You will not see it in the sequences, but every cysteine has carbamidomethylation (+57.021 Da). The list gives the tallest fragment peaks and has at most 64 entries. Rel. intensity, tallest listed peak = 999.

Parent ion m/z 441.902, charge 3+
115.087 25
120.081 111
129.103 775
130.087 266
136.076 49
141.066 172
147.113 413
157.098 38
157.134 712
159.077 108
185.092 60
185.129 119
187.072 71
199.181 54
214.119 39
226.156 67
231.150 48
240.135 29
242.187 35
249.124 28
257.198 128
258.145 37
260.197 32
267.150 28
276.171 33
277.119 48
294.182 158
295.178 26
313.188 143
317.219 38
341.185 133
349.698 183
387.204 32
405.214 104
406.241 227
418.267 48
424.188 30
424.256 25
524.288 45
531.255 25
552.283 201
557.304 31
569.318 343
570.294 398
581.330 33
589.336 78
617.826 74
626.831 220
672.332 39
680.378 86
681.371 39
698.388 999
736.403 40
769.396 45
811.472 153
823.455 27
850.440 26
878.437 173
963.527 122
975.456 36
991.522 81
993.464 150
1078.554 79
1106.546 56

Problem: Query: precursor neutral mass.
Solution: Using (m/z − 1.00728) × 3, the mass is 1322.684 Da.

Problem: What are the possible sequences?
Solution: [Acetyl]-DRQALKEFFK
Match confidence: fairly confident

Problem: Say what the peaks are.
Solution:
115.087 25 ?
120.081 111 immonium F
129.103 775 y1-H2O
130.087 266 y1-NH3
136.076 49 ?
141.066 172 ?
147.113 413 y1
157.098 38 ?
157.134 712 internal AL-CO
159.077 108 ?
185.092 60 ?
185.129 119 internal AL
187.072 71 ?
199.181 54 ?
214.119 39 ?
226.156 67 ?
231.150 48 ?
240.135 29 internal KE-H2O
242.187 35 internal LK
249.124 28 internal EF-CO
257.198 128 ?
258.145 37 internal KE
260.197 32 ?
267.150 28 ?
276.171 33 y2-H2O
277.119 48 internal EF
294.182 158 y2
295.178 26 ?
313.188 143 internal QAL
317.219 38 ?
341.185 133 y5-NH3^2+
349.698 183 y5^2+
387.204 32 internal KEF-H2O
405.214 104 internal KEF
406.241 227 y6^2+
418.267 48 ?
424.188 30 internal EFF
424.256 25 ?
524.288 45 ?
531.255 25 ?
552.283 201 y4-H2O
557.304 31 ?
569.318 343 ?
570.294 398 y4
581.330 33 ?
589.336 78 ?
617.826 74 ?
626.831 220 ?
672.332 39 ?
680.378 86 y5-H2O
681.371 39 y5-H2O isotope
698.388 999 y5
736.403 40 ?
769.396 45 ?
811.472 153 y6
823.455 27 ?
850.440 26 ?
878.437 173 ?
963.527 122 ?
975.456 36 ?
991.522 81 ?
993.464 150 ?
1078.554 79 ?
1106.546 56 ?

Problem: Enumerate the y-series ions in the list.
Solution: y1, y2, y4, y5 and y6.